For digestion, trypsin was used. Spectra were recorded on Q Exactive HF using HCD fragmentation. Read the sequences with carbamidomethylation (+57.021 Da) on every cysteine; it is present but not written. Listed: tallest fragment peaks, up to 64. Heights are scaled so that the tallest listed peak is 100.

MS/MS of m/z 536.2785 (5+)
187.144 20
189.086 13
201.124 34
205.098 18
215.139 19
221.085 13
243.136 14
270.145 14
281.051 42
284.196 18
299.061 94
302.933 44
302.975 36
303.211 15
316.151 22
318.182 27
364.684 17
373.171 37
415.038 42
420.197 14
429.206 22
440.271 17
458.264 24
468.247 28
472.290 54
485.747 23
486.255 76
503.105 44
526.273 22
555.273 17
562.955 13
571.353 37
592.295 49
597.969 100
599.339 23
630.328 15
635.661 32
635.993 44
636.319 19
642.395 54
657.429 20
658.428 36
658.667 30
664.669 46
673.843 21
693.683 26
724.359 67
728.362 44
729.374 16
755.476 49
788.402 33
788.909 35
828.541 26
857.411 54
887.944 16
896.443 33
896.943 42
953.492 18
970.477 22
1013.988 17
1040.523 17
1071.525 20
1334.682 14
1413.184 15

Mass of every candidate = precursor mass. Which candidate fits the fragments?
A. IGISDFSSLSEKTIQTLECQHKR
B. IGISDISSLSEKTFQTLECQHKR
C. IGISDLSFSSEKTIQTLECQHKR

Option B.

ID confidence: 0.99
Ion assignments:
303.211 → y2
440.271 → y3
728.362 → y5
364.684 → y5 2+
857.411 → y6
429.206 → y6 2+
970.477 → y7
485.747 → y7 2+
1071.525 → y8
673.843 → y10 2+
724.359 → y11 2+
788.402 → y12 2+
896.443 → y14 2+
597.969 → y14 3+
635.661 → y15 3+
664.669 → y16 3+
693.683 → y17 3+
284.196 → b3
486.255 → b5
599.339 → b6
420.197 → y6-H2O 2+
468.247 → b5-H2O
316.151 → internal-ISD
373.171 → internal-GISD
635.993 → y15 3+ 13C
788.909 → y12 2+ 13C
896.943 → y14 2+ 13C